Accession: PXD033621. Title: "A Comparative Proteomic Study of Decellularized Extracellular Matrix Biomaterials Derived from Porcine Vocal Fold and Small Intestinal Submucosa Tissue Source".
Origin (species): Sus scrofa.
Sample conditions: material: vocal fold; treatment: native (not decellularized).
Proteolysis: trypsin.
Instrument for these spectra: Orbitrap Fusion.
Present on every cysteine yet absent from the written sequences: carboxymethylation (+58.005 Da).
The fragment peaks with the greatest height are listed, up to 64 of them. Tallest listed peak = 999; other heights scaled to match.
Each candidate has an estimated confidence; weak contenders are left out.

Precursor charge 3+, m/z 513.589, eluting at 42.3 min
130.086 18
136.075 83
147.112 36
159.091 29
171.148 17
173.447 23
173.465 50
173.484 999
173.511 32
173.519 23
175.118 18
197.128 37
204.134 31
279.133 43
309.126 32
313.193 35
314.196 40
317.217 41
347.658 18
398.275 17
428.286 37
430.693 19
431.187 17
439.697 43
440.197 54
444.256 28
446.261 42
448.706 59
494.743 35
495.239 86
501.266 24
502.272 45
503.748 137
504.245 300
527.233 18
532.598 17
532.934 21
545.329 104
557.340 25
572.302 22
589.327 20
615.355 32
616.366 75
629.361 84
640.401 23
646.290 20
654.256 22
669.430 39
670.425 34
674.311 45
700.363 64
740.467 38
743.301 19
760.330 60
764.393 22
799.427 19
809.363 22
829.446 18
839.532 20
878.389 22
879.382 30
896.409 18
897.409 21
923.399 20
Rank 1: KLENCNYAVELGK
Probability correct: 50%
Alternatives: KIENCNYAVELGK (50%)
Marked peaks, taking the likeliest candidate: 130.086 [y1-NH3], 136.075 [imm. Y], 147.112 [y1], 204.134 [y2], 317.217 [y3], 446.261 [y4], 545.329 [y5], 616.366 [y6], 646.290 [b5], 743.301 [b6-NH3], 760.330 [b6], 923.399 [b7]
Probable second peptide in the scan: KGDVTAQVALQPALK, 3+, precursor 513.63. Ions: 428.286 [y4], 501.266 [b5], 572.302 [b6], 669.430 [y6], 700.363 [b7], 740.467 [y7], 799.427 [b8], 839.532 [y8]